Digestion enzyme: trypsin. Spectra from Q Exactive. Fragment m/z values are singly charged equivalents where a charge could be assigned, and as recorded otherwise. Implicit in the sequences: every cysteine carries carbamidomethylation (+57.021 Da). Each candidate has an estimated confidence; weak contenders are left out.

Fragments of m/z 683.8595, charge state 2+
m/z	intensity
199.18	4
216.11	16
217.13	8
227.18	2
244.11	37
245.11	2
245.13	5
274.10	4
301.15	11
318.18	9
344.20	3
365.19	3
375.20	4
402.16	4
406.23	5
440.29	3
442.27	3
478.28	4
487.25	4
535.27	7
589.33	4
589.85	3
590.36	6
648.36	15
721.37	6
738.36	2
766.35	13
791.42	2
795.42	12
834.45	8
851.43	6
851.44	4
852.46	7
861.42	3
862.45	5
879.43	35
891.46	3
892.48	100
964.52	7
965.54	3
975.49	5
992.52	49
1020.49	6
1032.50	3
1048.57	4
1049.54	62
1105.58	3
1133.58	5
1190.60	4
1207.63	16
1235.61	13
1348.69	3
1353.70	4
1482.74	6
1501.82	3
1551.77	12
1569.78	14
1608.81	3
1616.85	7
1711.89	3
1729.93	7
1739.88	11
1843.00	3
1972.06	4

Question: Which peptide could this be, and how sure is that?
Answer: SADQINHLIGWI 99%

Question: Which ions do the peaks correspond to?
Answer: 318.18 is y2 +WI, 375.20 is y3 +G, 274.10 is b3 +SAD, 402.16 is b4 +Q, 766.35 is b7 +INH, 879.43 is b8 +L, 992.52 is b9 +I, 1049.54 is b10 +G, 1235.61 is b11 +W, 861.42 is b8-H2O, 975.49 is b9-NH3, 1032.50 is b10-NH3, 738.36 is a7, 851.44 is a8, 964.52 is a9, 1207.63 is a11, 365.19 is int INH, 478.28 is int INHL

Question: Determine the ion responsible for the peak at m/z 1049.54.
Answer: The peak at m/z 1049.54 comes from b10, that is, the first 10 residues (SADQINHLIG), charge 1+.

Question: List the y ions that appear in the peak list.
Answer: y2 and y3.

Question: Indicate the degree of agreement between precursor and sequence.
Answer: The calculated value is m/z 683.8593, and the resulting error is +0.3 ppm.

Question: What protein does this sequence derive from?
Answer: Dipeptidyl peptidase 2 (NEMVEDRAFT_v1g84126, A7RK54), residues 222 to 233 (not unique: other genes encoding it, 1).